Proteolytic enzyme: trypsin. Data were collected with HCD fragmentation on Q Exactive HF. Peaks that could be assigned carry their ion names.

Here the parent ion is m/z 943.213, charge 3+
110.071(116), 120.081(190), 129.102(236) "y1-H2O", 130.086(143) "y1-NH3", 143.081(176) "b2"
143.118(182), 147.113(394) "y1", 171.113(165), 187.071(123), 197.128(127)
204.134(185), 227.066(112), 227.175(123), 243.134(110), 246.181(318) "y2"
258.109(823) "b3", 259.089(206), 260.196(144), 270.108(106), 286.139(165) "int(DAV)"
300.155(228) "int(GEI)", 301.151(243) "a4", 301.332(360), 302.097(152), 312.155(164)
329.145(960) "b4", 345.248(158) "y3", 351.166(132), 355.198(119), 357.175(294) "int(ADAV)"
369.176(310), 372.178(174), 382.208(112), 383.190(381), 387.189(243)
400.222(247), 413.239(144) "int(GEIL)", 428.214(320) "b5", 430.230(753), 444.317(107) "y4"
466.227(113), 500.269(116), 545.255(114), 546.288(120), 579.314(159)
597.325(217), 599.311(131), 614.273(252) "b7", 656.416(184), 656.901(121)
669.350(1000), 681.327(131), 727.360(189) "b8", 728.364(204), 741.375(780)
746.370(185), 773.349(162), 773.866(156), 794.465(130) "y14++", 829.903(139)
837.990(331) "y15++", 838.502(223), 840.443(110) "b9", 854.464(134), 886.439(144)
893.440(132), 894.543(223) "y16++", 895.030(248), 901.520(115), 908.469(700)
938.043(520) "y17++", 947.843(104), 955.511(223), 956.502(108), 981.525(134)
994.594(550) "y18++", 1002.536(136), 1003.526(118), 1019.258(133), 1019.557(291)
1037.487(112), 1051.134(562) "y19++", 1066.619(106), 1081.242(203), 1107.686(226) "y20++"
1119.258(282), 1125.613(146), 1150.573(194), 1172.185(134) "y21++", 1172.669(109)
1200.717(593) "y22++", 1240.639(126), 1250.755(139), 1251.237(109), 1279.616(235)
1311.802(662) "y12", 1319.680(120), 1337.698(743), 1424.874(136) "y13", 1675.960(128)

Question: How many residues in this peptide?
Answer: Number of residues: 27.

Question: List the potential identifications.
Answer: {"AADAVGEILLSLSYLPTAERLTVVVVK": 0.99}

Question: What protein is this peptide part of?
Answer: Synaptotagmin-12 (Syt12, Q920N7), residues 280 to 306.

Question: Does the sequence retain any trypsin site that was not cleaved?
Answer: 1 altogether: after R20.

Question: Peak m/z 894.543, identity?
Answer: Identity of m/z 894.543: y16++ - the last 16 residues (LSYLPTAERLTVVVVK), charge 2+.